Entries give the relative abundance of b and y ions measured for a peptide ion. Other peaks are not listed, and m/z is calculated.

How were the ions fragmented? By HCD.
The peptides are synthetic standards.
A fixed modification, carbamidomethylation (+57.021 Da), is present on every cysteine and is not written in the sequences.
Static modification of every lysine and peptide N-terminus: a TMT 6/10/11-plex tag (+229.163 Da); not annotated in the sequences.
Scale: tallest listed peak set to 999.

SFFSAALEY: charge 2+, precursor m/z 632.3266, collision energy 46
182.081 [310] [y1] 317.202 [240] [b1] 464.271 [519] [b2]
611.339 [460] [b3] 698.371 [999] [b4] 769.408 [669] [b5]
840.445 [230] [b6]

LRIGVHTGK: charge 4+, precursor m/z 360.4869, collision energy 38
217.152 [10] [y2²⁺] 250.181 [160] [b2²⁺] 302.534 [30] [b6³⁺]
306.723 [20] [b3²⁺] 335.234 [460] [b4²⁺] 336.206 [20] [y4²⁺]
343.254 [80] [b1] 355.224 [70] [b8³⁺] 366.231 [20] [y8³⁺]
376.276 [400] [y1] 384.768 [360] [b5²⁺] 433.297 [999] [y2]
453.298 [120] [b6²⁺] 499.355 [20] [b2] 532.332 [70] [b8²⁺]
534.345 [200] [y3] 669.461 [80] [b4] 768.529 [70] [b5]

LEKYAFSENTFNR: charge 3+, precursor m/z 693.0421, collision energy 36
175.119 [999] [y1] 289.162 [130] [y2] 343.254 [460] [b1]
415.281 [420] [b3²⁺] 436.230 [130] [y3] 472.297 [410] [b2]
496.813 [889] [b4²⁺] 532.331 [899] [b5²⁺] 537.278 [200] [y4]
605.865 [709] [b6²⁺] 649.381 [609] [b7²⁺] 651.321 [420] [y5]
713.903 [819] [b8²⁺] 770.924 [899] [b9²⁺] 780.363 [180] [y6]
803.415 [410] [y11²⁺] 821.448 [569] [b10²⁺] 867.396 [519] [y7]
867.936 [370] [y12²⁺] 894.982 [130] [b11²⁺] 952.004 [659] [b12²⁺]
1014.464 [529] [y8] 1085.501 [400] [y9] 1248.564 [380] [y10]

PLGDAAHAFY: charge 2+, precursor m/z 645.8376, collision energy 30
182.081 [20] [y1] 329.150 [30] [y2] 440.307 [10] [b2]
446.248 [999] [b7²⁺] 481.766 [739] [b8²⁺] 537.246 [30] [y4]
555.301 [140] [b9²⁺] 612.355 [70] [b4] 683.393 [60] [b5]
754.430 [330] [b6] 891.489 [30] [b7]

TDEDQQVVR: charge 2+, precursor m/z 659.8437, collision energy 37
175.119 [490] [y1] 274.187 [70] [y2] 331.218 [100] [b1]
373.256 [50] [y3] 446.245 [330] [b2] 501.314 [50] [y4]
575.287 [230] [b3] 629.373 [999] [y5] 690.314 [999] [b4]
744.400 [160] [y6] 818.373 [410] [b5] 873.442 [430] [y7]
946.432 [619] [b6] 988.469 [210] [y8] 1045.500 [330] [b7]
1144.568 [210] [b8]

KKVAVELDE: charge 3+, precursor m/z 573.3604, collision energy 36
148.060 [265] [y1] 263.087 [328] [y2] 294.218 [31] [b1²⁺]
376.171 [31] [y3] 472.847 [62] [b2²⁺] 522.381 [125] [b3²⁺]
557.899 [390] [b4²⁺] 607.434 [296] [b5²⁺] 671.955 [999] [b6²⁺]
728.497 [140] [b7²⁺] 786.010 [265] [b8²⁺]

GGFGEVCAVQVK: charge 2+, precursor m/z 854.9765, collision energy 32
287.192 [160] [b1] 344.213 [160] [b2] 376.276 [999] [y1]
475.344 [500] [y2] 491.282 [240] [b3] 548.303 [120] [b4]
603.403 [639] [y3] 677.346 [639] [b5] 702.471 [250] [y4]
773.508 [210] [y5] 776.414 [450] [b6] 933.539 [360] [y6]
936.445 [280] [b7] 1007.482 [400] [b8] 1032.607 [210] [y7]
1106.550 [420] [b9] 1161.650 [40] [y8] 1218.671 [130] [y9]
1234.609 [380] [b10] 1333.677 [220] [b11] 1365.740 [30] [y10]
1422.761 [50] [y11]

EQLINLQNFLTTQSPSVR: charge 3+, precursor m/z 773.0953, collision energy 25
175.119 [192] [y1] 359.213 [41] [b1] 361.219 [41] [y3]
458.272 [465] [y4] 487.271 [55] [b2] 545.304 [438] [y5]
600.355 [260] [b3] 673.363 [342] [y6] 713.440 [493] [b4]
774.410 [561] [y7] 827.482 [602] [b5] 875.458 [999] [y8]
940.567 [383] [b6] 988.542 [643] [y9] 1068.625 [274] [b7]
1135.611 [192] [y10] 1182.668 [178] [b8] 1249.654 [315] [y11]
1329.736 [110] [b9] 1377.712 [82] [y12] 1442.820 [55] [b10]

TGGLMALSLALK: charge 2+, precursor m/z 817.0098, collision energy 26
331.218 [310] [b1] 376.276 [999] [y1] 388.239 [90] [b2]
445.261 [100] [b3] 489.360 [579] [y2] 558.345 [380] [b4]
560.397 [509] [y3] 673.481 [280] [y4] 689.385 [470] [b5]
760.422 [320] [b6] 873.507 [490] [b7] 944.634 [380] [y7]
960.539 [260] [b8] 1075.675 [300] [y8] 1144.660 [380] [b10]
1257.744 [410] [b11] 1302.802 [250] [y11]

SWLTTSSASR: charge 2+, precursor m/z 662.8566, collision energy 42
175.119 [999] [y1] 262.151 [120] [y2] 317.202 [909] [b1]
333.188 [120] [y3] 420.220 [130] [y4] 503.282 [679] [b2]
507.252 [210] [y5] 608.300 [170] [y6] 616.366 [709] [b3]
709.348 [270] [y7] 717.413 [370] [b4] 818.461 [150] [b5]
822.432 [220] [y8] 905.493 [110] [b6] 992.525 [100] [b7]
1008.511 [170] [y9] 1063.562 [40] [b8] 1150.594 [130] [b9]

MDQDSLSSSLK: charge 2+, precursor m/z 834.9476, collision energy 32
361.211 [150] [b1] 376.276 [999] [y1] 476.238 [380] [b2]
489.360 [170] [y2] 576.392 [180] [y3] 604.296 [80] [b3]
663.424 [80] [y4] 719.323 [360] [b4] 750.456 [140] [y5]
919.439 [140] [b6] 950.572 [380] [y7] 1065.599 [70] [y8]
1093.503 [60] [b8] 1180.535 [110] [b9] 1193.657 [240] [y9]
1293.619 [170] [b10] 1308.684 [120] [y10]